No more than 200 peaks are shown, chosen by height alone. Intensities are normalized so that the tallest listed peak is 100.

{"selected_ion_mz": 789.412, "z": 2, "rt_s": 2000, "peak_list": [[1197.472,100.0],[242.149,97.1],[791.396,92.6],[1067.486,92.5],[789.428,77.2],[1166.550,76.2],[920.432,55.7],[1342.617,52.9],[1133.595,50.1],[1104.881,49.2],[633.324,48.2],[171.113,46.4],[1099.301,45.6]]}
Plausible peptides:
#1 AVIQVFEGTSGIDNK: very likely
Explained intensity: 58%
Bond coverage: 6 of 14
Residues the ladder does not order: A1-V2, I3-Q4, G8-T9, S10-K15
Labelled peaks:
b2 171.113
IQ internal 242.149
y6 633.324
y8 791.396
y9 920.432
y10 1067.486
y11 1166.550

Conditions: Recorded for this sample: organism: Plasmodium falciparum. Protease: trypsin. Note that fragmentation was by HCD.